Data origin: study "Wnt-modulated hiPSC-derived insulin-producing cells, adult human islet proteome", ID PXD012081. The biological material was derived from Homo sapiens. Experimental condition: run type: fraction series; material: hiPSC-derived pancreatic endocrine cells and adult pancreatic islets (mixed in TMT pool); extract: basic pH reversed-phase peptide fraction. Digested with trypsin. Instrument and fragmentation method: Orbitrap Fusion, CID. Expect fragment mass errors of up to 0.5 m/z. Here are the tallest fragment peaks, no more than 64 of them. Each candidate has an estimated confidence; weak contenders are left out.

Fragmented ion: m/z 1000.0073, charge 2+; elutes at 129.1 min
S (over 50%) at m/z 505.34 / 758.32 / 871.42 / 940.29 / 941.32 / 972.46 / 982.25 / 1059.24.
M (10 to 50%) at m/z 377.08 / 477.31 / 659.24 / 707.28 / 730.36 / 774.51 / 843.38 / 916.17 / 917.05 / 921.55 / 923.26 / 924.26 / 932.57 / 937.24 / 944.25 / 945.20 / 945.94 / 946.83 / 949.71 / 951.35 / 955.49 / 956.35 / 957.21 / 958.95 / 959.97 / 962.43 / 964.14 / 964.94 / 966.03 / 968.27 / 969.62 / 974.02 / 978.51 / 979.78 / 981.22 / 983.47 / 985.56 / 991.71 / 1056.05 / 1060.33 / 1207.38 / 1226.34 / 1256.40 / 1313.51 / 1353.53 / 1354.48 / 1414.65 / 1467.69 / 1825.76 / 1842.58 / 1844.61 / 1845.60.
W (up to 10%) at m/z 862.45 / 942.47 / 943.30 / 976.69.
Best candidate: (tmt)-GGNQTSGIDFFITQER - 90%
Mods: a TMT 6/10/11-plex tag on the N-terminus | Chemical formula: C84[13C]4H136N23[15N]O29 | Theoretical neutral mass: 1998.0010 Da | Precursor mass error: -0.5 ppm | Matched intensity: 7% | Backbone bonds with an ion: 4 of 15 | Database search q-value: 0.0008 | From protein: Nonsense-mediated mRNA decay factor SMG9 (SMG9, Q9H0W8) | Protein positions: 249-264 | Species: Homo sapiens | Residues whose order the peaks leave open: G1-Q4, T5-S6, G7-D9, I12-R16
Ions assigned: 659.24 [a(5)], 707.28 [y(12)^2], 774.51 [b(6)], 940.29 [y(7)], 1353.53 [b(11)]